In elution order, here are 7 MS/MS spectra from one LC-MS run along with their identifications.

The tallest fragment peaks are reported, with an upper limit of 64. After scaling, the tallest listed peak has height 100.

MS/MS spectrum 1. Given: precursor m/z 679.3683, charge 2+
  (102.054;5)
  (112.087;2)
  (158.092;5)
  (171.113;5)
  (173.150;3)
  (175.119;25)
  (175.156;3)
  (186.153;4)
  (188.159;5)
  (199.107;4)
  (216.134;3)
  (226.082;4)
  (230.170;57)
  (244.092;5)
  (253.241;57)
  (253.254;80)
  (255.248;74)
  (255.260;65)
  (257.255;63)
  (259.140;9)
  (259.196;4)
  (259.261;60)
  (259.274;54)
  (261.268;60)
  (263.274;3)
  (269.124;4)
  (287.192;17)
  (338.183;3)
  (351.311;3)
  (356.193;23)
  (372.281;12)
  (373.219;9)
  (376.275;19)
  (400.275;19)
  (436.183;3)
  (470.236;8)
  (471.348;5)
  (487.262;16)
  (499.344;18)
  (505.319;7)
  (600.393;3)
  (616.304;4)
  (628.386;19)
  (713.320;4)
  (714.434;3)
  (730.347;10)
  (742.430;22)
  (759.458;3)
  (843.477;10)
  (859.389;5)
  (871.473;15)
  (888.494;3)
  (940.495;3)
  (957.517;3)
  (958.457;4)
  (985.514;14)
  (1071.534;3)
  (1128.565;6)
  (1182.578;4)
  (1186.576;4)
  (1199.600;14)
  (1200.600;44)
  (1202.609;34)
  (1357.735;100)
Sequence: [+229.1629]-GLVENENPTR [near certain, 99%]
Precursor error: +1.5 ppm
Stretches of unproven order: P8-T9
Explained peaks:
  (102.054;5) "imm. E"
  (112.087;2) "imm. R-NH3"
  (158.092;5) "y1-NH3"
  (171.113;5) "n/a"
  (173.150;3) "n/a"
  (175.119;25) "y1"
  (175.156;3) "n/a"
  (186.153;4) "n/a"
  (188.159;5) "n/a"
  (199.107;4) "n/a"
  (216.134;3) "n/a"
  (226.082;4) "n/a"
  (230.170;57) "whole tag"
  (244.092;5) "n/a"
  (253.241;57) "n/a"
  (253.254;80) "n/a"
  (255.248;74) "n/a"
  (255.260;65) "n/a"
  (257.255;63) "n/a"
  (259.140;9) "y2-NH3"
  (259.196;4) "a1"
  (259.261;60) "n/a"
  (259.274;54) "n/a"
  (261.268;60) "n/a"
  (263.274;3) "n/a"
  (269.124;4) "n/a"
  (287.192;17) "b1"
  (338.183;3) "n/a"
  (351.311;3) "n/a"
  (356.193;23) "y3-NH3"
  (372.281;12) "a2"
  (373.219;9) "y3"
  (376.275;19) "n/a"
  (400.275;19) "b2"
  (436.183;3) "n/a"
  (470.236;8) "y4-NH3"
  (471.348;5) "a3"
  (487.262;16) "y4"
  (499.344;18) "b3"
  (505.319;7) "n/a"
  (600.393;3) "a4"
  (616.304;4) "y5"
  (628.386;19) "b4"
  (713.320;4) "y6-NH3"
  (714.434;3) "a5"
  (730.347;10) "y6"
  (742.430;22) "b5"
  (759.458;3) "n/a"
  (843.477;10) "a6"
  (859.389;5) "y7"
  (871.473;15) "b6"
  (888.494;3) "n/a"
  (940.495;3) "n/a"
  (957.517;3) "a7"
  (958.457;4) "y8"
  (985.514;14) "b7"
  (1071.534;3) "y9"
  (1128.565;6) "n/a"
  (1182.578;4) "n/a"
  (1186.576;4) "n/a"
  (1199.600;14) "n/a"
  (1200.600;44) "n/a"
  (1202.609;34) "n/a"
  (1357.735;100) "n/a"

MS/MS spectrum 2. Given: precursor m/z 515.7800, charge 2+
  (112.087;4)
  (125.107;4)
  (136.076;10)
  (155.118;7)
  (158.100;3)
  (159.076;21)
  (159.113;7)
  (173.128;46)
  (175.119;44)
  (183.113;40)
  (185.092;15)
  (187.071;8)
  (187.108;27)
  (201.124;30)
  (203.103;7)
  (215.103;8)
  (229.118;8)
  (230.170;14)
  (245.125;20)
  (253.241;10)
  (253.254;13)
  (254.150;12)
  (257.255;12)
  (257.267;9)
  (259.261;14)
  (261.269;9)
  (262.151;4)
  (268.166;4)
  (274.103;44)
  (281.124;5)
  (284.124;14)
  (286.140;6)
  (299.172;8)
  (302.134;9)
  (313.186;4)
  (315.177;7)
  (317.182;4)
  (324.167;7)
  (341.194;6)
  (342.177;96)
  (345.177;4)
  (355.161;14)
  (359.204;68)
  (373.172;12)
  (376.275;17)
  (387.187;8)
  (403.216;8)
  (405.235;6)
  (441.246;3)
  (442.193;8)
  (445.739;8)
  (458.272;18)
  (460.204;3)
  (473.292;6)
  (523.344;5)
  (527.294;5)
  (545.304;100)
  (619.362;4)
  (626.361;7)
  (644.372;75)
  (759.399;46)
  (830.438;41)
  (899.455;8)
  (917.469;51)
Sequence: LSADVSVPSR [near certain, 99%]
Precursor error: -0.0 ppm
Stretches of unproven order: none
Explained peaks:
  (112.087;4) "imm. R-NH3"
  (125.107;4) "n/a"
  (136.076;10) "n/a"
  (155.118;7) "n/a"
  (158.100;3) "n/a"
  (159.076;21) "internal SA"
  (159.113;7) "internal VS-CO"
  (173.128;46) "a2"
  (175.119;44) "y1"
  (183.113;40) "b2-H2O"
  (185.092;15) "internal PS"
  (187.071;8) "internal AD"
  (187.108;27) "internal VS"
  (201.124;30) "b2"
  (203.103;7) "n/a"
  (215.103;8) "internal DV"
  (229.118;8) "n/a"
  (230.170;14) "n/a"
  (245.125;20) "y2-NH3"
  (253.241;10) "n/a"
  (253.254;13) "n/a"
  (254.150;12) "b3-H2O"
  (257.255;12) "n/a"
  (257.267;9) "n/a"
  (259.261;14) "n/a"
  (261.269;9) "n/a"
  (262.151;4) "y2"
  (268.166;4) "n/a"
  (274.103;44) "internal SAD"
  (281.124;5) "n/a"
  (284.124;14) "internal DVS-H2O"
  (286.140;6) "internal ADV"
  (299.172;8) "n/a"
  (302.134;9) "internal DVS"
  (313.186;4) "n/a"
  (315.177;7) "n/a"
  (317.182;4) "n/a"
  (324.167;7) "n/a"
  (341.194;6) "y3-H2O"
  (342.177;96) "y3-NH3"
  (345.177;4) "n/a"
  (355.161;14) "n/a"
  (359.204;68) "y3"
  (373.172;12) "internal SADV"
  (376.275;17) "n/a"
  (387.187;8) "b4"
  (403.216;8) "n/a"
  (405.235;6) "n/a"
  (441.246;3) "y4-NH3"
  (442.193;8) "n/a"
  (445.739;8) "n/a"
  (458.272;18) "y4"
  (460.204;3) "n/a"
  (473.292;6) "n/a"
  (523.344;5) "n/a"
  (527.294;5) "y5-H2O"
  (545.304;100) "y5"
  (619.362;4) "n/a"
  (626.361;7) "y6-H2O"
  (644.372;75) "y6"
  (759.399;46) "y7"
  (830.438;41) "y8"
  (899.455;8) "y9-H2O"
  (917.469;51) "y9"

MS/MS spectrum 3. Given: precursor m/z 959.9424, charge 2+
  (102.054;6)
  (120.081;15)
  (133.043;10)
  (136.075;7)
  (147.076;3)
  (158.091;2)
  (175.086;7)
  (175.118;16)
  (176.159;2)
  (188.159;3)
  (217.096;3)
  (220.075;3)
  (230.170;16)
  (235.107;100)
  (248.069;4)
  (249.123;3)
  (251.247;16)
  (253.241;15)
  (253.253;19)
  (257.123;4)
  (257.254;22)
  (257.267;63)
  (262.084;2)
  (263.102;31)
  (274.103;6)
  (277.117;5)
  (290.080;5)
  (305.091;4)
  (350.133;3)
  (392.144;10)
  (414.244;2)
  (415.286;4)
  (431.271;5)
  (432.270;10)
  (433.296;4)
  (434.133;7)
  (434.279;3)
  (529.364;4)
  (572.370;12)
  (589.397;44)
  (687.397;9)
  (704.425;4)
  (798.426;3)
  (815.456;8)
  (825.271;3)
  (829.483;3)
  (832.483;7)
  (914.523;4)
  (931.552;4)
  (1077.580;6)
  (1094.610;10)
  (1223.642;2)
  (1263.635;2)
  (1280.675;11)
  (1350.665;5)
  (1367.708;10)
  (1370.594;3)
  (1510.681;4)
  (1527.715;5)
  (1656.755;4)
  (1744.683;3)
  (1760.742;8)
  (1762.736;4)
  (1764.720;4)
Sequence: DFEC[+57.0215]SGEYVQDGK[+229.1629]R [near certain, 99%]
Precursor error: -1.4 ppm
Stretches of unproven order: D1-F2, G12-K13
Explained peaks:
  (102.054;6) "imm. E"
  (120.081;15) "imm. F"
  (133.043;10) "imm. C(cam)"
  (136.075;7) "imm. Y"
  (147.076;3) "n/a"
  (158.091;2) "y1-NH3"
  (175.086;7) "n/a"
  (175.118;16) "y1"
  (176.159;2) "n/a"
  (188.159;3) "n/a"
  (217.096;3) "n/a"
  (220.075;3) "internal C[+57.0215]S-CO"
  (230.170;16) "whole tag"
  (235.107;100) "a2"
  (248.069;4) "internal C[+57.0215]S"
  (249.123;3) "internal FE-CO"
  (251.247;16) "n/a"
  (253.241;15) "n/a"
  (253.253;19) "n/a"
  (257.123;4) "n/a"
  (257.254;22) "n/a"
  (257.267;63) "n/a"
  (262.084;2) "internal EC[+57.0215]-CO"
  (263.102;31) "b2"
  (274.103;6) "internal SGE"
  (277.117;5) "internal FE"
  (290.080;5) "internal EC[+57.0215]"
  (305.091;4) "internal C[+57.0215]SG"
  (350.133;3) "internal GEY"
  (392.144;10) "b3"
  (414.244;2) "n/a"
  (415.286;4) "internal GK[+229.1629]"
  (431.271;5) "n/a"
  (432.270;10) "n/a"
  (433.296;4) "n/a"
  (434.133;7) "internal EC[+57.0215]SG"
  (434.279;3) "n/a"
  (529.364;4) "n/a"
  (572.370;12) "y3-NH3"
  (589.397;44) "y3"
  (687.397;9) "y4-NH3"
  (704.425;4) "y4"
  (798.426;3) "n/a"
  (815.456;8) "y5-NH3"
  (825.271;3) "b7"
  (829.483;3) "n/a"
  (832.483;7) "y5"
  (914.523;4) "y6-NH3"
  (931.552;4) "y6"
  (1077.580;6) "y7-NH3"
  (1094.610;10) "y7"
  (1223.642;2) "y8"
  (1263.635;2) "n/a"
  (1280.675;11) "y9"
  (1350.665;5) "n/a"
  (1367.708;10) "y10"
  (1370.594;3) "n/a"
  (1510.681;4) "n/a"
  (1527.715;5) "n/a"
  (1656.755;4) "n/a"
  (1744.683;3) "n/a"
  (1760.742;8) "n/a"
  (1762.736;4) "n/a"
  (1764.720;4) "n/a"

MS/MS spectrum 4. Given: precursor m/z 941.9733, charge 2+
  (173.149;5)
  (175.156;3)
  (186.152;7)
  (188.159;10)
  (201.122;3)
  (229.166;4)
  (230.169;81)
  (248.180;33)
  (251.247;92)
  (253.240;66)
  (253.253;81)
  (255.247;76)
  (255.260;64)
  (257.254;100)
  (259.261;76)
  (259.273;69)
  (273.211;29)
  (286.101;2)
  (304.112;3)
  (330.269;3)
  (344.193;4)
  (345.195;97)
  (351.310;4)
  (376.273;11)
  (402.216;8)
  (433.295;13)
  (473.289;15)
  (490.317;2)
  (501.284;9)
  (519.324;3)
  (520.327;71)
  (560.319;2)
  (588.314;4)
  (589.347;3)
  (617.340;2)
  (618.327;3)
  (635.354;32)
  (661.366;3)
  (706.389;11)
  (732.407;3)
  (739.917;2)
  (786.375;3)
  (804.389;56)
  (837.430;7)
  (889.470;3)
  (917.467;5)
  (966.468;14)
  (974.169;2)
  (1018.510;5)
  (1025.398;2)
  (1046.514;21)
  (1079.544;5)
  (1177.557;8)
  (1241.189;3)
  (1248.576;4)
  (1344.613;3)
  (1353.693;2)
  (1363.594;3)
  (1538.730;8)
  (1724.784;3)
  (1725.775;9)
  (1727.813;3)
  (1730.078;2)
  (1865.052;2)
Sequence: [+229.1629]-N[+0.9840]GVSTDIEMAN[+0.9840]SGK[+229.1629] [near certain, 99%]
Precursor error: -4.0 ppm
Stretches of unproven order: T5-D6
Explained peaks:
  (173.149;5) "n/a"
  (175.156;3) "n/a"
  (186.152;7) "n/a"
  (188.159;10) "n/a"
  (201.122;3) "n/a"
  (229.166;4) "n/a"
  (230.169;81) "whole tag"
  (248.180;33) "n/a"
  (251.247;92) "n/a"
  (253.240;66) "n/a"
  (253.253;81) "n/a"
  (255.247;76) "n/a"
  (255.260;64) "n/a"
  (257.254;100) "n/a"
  (259.261;76) "n/a"
  (259.273;69) "n/a"
  (273.211;29) "n/a"
  (286.101;2) "internal STD-H2O"
  (304.112;3) "internal STD"
  (330.269;3) "n/a"
  (344.193;4) "n/a"
  (345.195;97) "b1"
  (351.310;4) "n/a"
  (376.273;11) "y1"
  (402.216;8) "b2"
  (433.295;13) "y2"
  (473.289;15) "a3"
  (490.317;2) "n/a"
  (501.284;9) "b3"
  (519.324;3) "n/a"
  (520.327;71) "y3"
  (560.319;2) "a4"
  (588.314;4) "b4"
  (589.347;3) "n/a"
  (617.340;2) "y4-H2O"
  (618.327;3) "y4-NH3"
  (635.354;32) "y4"
  (661.366;3) "n/a"
  (706.389;11) "y5"
  (732.407;3) "n/a"
  (739.917;2) "n/a"
  (786.375;3) "b6-H2O"
  (804.389;56) "b6"
  (837.430;7) "y6"
  (889.470;3) "n/a"
  (917.467;5) "b7"
  (966.468;14) "y7"
  (974.169;2) "n/a"
  (1018.510;5) "n/a"
  (1025.398;2) "n/a"
  (1046.514;21) "b8"
  (1079.544;5) "y8"
  (1177.557;8) "b9"
  (1241.189;3) "n/a"
  (1248.576;4) "b10"
  (1344.613;3) "n/a"
  (1353.693;2) "n/a"
  (1363.594;3) "n/a"
  (1538.730;8) "y13"
  (1724.784;3) "n/a"
  (1725.775;9) "n/a"
  (1727.813;3) "n/a"
  (1730.078;2) "n/a"
  (1865.052;2) "n/a"

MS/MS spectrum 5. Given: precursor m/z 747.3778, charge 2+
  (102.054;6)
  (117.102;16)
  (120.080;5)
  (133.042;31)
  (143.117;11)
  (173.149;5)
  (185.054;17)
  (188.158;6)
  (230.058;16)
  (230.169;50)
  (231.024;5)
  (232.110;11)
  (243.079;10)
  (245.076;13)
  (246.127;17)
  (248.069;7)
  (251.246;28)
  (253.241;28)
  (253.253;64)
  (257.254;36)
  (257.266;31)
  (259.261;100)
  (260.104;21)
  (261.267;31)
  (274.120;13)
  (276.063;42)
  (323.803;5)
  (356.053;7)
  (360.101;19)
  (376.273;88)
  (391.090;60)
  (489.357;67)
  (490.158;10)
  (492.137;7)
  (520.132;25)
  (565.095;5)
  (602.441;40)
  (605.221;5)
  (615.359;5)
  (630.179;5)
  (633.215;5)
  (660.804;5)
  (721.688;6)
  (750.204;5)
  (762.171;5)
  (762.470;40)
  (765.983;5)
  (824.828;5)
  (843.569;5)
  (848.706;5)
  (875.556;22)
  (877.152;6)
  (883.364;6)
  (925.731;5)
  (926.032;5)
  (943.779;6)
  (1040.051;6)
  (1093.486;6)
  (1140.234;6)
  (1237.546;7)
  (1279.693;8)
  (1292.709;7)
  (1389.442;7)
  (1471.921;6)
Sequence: VC[+57.0215]DDELC[+57.0215]LIK[+229.1629] [near certain, 99%]
Precursor error: -3.9 ppm
Stretches of unproven order: V1-C2
Explained peaks:
  (102.054;6) "imm. E"
  (117.102;16) "n/a"
  (120.080;5) "n/a"
  (133.042;31) "imm. C(cam)"
  (143.117;11) "n/a"
  (173.149;5) "n/a"
  (185.054;17) "n/a"
  (188.158;6) "n/a"
  (230.058;16) "n/a"
  (230.169;50) "whole tag"
  (231.024;5) "n/a"
  (232.110;11) "a2"
  (243.079;10) "n/a"
  (245.076;13) "n/a"
  (246.127;17) "n/a"
  (248.069;7) "n/a"
  (251.246;28) "n/a"
  (253.241;28) "n/a"
  (253.253;64) "n/a"
  (257.254;36) "n/a"
  (257.266;31) "n/a"
  (259.261;100) "n/a"
  (260.104;21) "b2"
  (261.267;31) "n/a"
  (274.120;13) "n/a"
  (276.063;42) "n/a"
  (323.803;5) "n/a"
  (356.053;7) "n/a"
  (360.101;19) "internal DDE"
  (376.273;88) "y1"
  (391.090;60) "internal C[+57.0215]DD"
  (489.357;67) "y2"
  (490.158;10) "b4"
  (492.137;7) "n/a"
  (520.132;25) "internal C[+57.0215]DDE"
  (565.095;5) "n/a"
  (602.441;40) "y3"
  (605.221;5) "n/a"
  (615.359;5) "n/a"
  (630.179;5) "n/a"
  (633.215;5) "n/a"
  (660.804;5) "n/a"
  (721.688;6) "n/a"
  (750.204;5) "n/a"
  (762.171;5) "n/a"
  (762.470;40) "y4"
  (765.983;5) "n/a"
  (824.828;5) "n/a"
  (843.569;5) "n/a"
  (848.706;5) "n/a"
  (875.556;22) "y5"
  (877.152;6) "n/a"
  (883.364;6) "n/a"
  (925.731;5) "n/a"
  (926.032;5) "n/a"
  (943.779;6) "n/a"
  (1040.051;6) "n/a"
  (1093.486;6) "n/a"
  (1140.234;6) "n/a"
  (1237.546;7) "n/a"
  (1279.693;8) "n/a"
  (1292.709;7) "n/a"
  (1389.442;7) "n/a"
  (1471.921;6) "n/a"

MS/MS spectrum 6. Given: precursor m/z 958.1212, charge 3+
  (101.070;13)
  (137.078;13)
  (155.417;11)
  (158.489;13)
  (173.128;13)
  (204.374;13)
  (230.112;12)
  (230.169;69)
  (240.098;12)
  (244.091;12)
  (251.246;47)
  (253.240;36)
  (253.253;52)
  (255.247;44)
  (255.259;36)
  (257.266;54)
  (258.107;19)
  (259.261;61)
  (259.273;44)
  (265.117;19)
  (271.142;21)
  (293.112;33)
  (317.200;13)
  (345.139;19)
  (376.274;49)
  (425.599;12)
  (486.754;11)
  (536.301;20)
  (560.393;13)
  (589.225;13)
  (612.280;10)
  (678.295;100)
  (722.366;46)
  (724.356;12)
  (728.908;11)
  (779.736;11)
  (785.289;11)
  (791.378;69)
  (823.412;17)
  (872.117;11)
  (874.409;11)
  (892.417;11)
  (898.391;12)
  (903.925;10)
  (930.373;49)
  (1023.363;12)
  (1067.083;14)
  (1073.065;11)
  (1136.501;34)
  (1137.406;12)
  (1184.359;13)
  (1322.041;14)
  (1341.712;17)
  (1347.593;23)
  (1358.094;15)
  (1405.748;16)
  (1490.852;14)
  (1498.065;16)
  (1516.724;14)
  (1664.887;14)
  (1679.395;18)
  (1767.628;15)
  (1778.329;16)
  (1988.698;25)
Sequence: [+229.1629]-SMDDLTQDQTVQETDITGEC[+57.0215]K[+229.1629] [very likely, 90%]
Precursor error: -3.5 ppm
Stretches of unproven order: M2-D4, Q7-I16, G18-E19
Explained peaks:
  (101.070;13) "imm. Q"
  (137.078;13) "n/a"
  (155.417;11) "n/a"
  (158.489;13) "n/a"
  (173.128;13) "n/a"
  (204.374;13) "n/a"
  (230.112;12) "n/a"
  (230.169;69) "whole tag"
  (240.098;12) "n/a"
  (244.091;12) "n/a"
  (251.246;47) "n/a"
  (253.240;36) "n/a"
  (253.253;52) "n/a"
  (255.247;44) "n/a"
  (255.259;36) "n/a"
  (257.266;54) "n/a"
  (258.107;19) "n/a"
  (259.261;61) "n/a"
  (259.273;44) "n/a"
  (265.117;19) "n/a"
  (271.142;21) "n/a"
  (293.112;33) "n/a"
  (317.200;13) "b1"
  (345.139;19) "internal TQD"
  (376.274;49) "y1"
  (425.599;12) "n/a"
  (486.754;11) "n/a"
  (536.301;20) "y2"
  (560.393;13) "n/a"
  (589.225;13) "n/a"
  (612.280;10) "n/a"
  (678.295;100) "b4"
  (722.366;46) "y4"
  (724.356;12) "n/a"
  (728.908;11) "n/a"
  (779.736;11) "n/a"
  (785.289;11) "n/a"
  (791.378;69) "b5"
  (823.412;17) "y5"
  (872.117;11) "n/a"
  (874.409;11) "b6-H2O"
  (892.417;11) "b6"
  (898.391;12) "n/a"
  (903.925;10) "n/a"
  (930.373;49) "n/a"
  (1023.363;12) "n/a"
  (1067.083;14) "n/a"
  (1073.065;11) "n/a"
  (1136.501;34) "n/a"
  (1137.406;12) "n/a"
  (1184.359;13) "n/a"
  (1322.041;14) "n/a"
  (1341.712;17) "n/a"
  (1347.593;23) "b10-NH3"
  (1358.094;15) "n/a"
  (1405.748;16) "n/a"
  (1490.852;14) "n/a"
  (1498.065;16) "n/a"
  (1516.724;14) "n/a"
  (1664.887;14) "n/a"
  (1679.395;18) "n/a"
  (1767.628;15) "n/a"
  (1778.329;16) "n/a"
  (1988.698;25) "n/a"

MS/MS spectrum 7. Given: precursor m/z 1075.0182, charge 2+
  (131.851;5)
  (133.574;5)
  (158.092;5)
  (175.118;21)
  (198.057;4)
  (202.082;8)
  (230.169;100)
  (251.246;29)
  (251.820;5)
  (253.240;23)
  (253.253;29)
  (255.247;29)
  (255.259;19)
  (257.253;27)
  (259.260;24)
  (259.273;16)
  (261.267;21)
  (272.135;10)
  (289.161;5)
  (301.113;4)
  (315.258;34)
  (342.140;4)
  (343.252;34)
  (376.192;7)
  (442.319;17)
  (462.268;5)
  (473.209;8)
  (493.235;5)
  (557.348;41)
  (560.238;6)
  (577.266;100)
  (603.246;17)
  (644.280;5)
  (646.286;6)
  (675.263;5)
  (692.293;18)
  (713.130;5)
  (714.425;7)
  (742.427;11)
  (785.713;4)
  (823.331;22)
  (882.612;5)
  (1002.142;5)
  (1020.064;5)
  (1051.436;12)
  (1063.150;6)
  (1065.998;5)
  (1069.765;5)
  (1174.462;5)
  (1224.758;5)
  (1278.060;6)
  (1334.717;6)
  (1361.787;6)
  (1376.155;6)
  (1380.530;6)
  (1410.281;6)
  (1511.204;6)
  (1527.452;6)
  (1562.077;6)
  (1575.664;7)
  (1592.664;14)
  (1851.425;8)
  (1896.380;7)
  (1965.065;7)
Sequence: [+229.1629]-IVN[+0.9840]GQLQDIDMN[+0.9840]SNSNR [near certain, 99%]
Precursor error: -4.7 ppm
Stretches of unproven order: G4-Q5, L6-D8, I9-D10, S13-N14
Explained peaks:
  (131.851;5) "n/a"
  (133.574;5) "n/a"
  (158.092;5) "y1-NH3"
  (175.118;21) "y1"
  (198.057;4) "n/a"
  (202.082;8) "internal SN"
  (230.169;100) "whole tag"
  (251.246;29) "n/a"
  (251.820;5) "n/a"
  (253.240;23) "n/a"
  (253.253;29) "n/a"
  (255.247;29) "n/a"
  (255.259;19) "n/a"
  (257.253;27) "n/a"
  (259.260;24) "n/a"
  (259.273;16) "n/a"
  (261.267;21) "n/a"
  (272.135;10) "y2-NH3"
  (289.161;5) "y2"
  (301.113;4) "internal N[+0.9840]GQ"
  (315.258;34) "a1"
  (342.140;4) "n/a"
  (343.252;34) "b1"
  (376.192;7) "y3"
  (442.319;17) "b2"
  (462.268;5) "n/a"
  (473.209;8) "y4-NH3"
  (493.235;5) "n/a"
  (557.348;41) "b3"
  (560.238;6) "y5-NH3"
  (577.266;100) "y5"
  (603.246;17) "n/a"
  (644.280;5) "n/a"
  (646.286;6) "n/a"
  (675.263;5) "y6-NH3"
  (692.293;18) "y6"
  (713.130;5) "n/a"
  (714.425;7) "n/a"
  (742.427;11) "b5"
  (785.713;4) "n/a"
  (823.331;22) "y7"
  (882.612;5) "n/a"
  (1002.142;5) "n/a"
  (1020.064;5) "n/a"
  (1051.436;12) "y9"
  (1063.150;6) "n/a"
  (1065.998;5) "n/a"
  (1069.765;5) "n/a"
  (1174.462;5) "n/a"
  (1224.758;5) "n/a"
  (1278.060;6) "n/a"
  (1334.717;6) "n/a"
  (1361.787;6) "n/a"
  (1376.155;6) "n/a"
  (1380.530;6) "n/a"
  (1410.281;6) "n/a"
  (1511.204;6) "n/a"
  (1527.452;6) "n/a"
  (1562.077;6) "n/a"
  (1575.664;7) "y14-NH3"
  (1592.664;14) "n/a"
  (1851.425;8) "n/a"
  (1896.380;7) "n/a"
  (1965.065;7) "n/a"

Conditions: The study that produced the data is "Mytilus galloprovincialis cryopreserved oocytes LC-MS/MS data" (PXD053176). The sample is from Mytilus galloprovincialis. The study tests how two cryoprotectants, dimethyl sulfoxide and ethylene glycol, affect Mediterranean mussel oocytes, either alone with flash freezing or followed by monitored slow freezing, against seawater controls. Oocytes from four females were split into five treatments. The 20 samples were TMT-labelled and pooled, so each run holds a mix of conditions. Recorded for this sample: material: oocytes; multiplexed conditions: seawater control, DMSO 1.5 M, ethylene glycol 1.5 M, each cryoprotectant with flash freezing or monitored slow freezing; fraction: 1. Digestion enzyme: trypsin. MS instrument: LTQ Orbitrap Elite.